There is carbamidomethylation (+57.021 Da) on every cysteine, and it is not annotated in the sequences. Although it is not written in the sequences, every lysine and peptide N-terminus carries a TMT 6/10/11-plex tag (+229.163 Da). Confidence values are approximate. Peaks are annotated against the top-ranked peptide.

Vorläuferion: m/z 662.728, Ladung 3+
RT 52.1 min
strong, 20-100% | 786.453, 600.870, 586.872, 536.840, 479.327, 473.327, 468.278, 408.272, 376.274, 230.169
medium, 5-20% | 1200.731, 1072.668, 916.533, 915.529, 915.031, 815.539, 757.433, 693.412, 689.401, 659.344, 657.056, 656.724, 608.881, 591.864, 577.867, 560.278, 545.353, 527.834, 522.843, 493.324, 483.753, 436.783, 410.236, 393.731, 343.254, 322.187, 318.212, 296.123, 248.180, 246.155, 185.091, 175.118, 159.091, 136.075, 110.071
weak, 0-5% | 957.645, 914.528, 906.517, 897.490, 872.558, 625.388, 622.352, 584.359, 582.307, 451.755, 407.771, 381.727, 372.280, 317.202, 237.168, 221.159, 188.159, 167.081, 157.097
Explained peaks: y1 376.274, y2 473.327, y2²⁺ 237.168, y4 689.401, y5 786.453, y5²⁺ 393.731, b1 343.254, b3 815.539, b3²⁺ 408.272, b4 872.558, b4²⁺ 436.783, b5²⁺ 493.324, b6 1072.668, b6²⁺ 536.840, b7 1200.731, b7²⁺ 600.870, b10²⁺ 757.433, y3-H2O 584.359, y6-NH3 897.490, b6-H2O²⁺ 527.834, b7-H2O²⁺ 591.864, p-H2O³⁺ 656.724, p-NH3³⁺ 657.056, internal PS-CO 157.097, internal PS-H2O 167.081, internal PS 185.091, whole tag 230.169
Top candidate: LKDGLSQPSEPK 0.99
PTMs: only the fixed ones; Calculated monoisotopic mass: 1985.1766 Da; Intensity explained: 63%; Bond coverage: 9 of 11; Species: Mus musculus; Order taken from the database: K2-D3, S9-E10

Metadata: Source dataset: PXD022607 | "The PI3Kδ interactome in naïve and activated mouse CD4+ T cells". Taxon: Mus musculus. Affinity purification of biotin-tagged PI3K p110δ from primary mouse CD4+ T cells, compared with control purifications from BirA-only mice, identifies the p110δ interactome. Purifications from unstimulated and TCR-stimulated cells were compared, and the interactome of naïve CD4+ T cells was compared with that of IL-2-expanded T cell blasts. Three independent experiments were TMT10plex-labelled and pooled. Recorded for this sample: material: CD4+ T cell blasts; extract: streptavidin affinity purification; mixed: p110δ-AviTag vs control pull-down, unstimulated vs TCR-stimulated. The enzyme used for digestion was trypsin. Instrument and fragmentation method: Q Exactive Plus, HCD.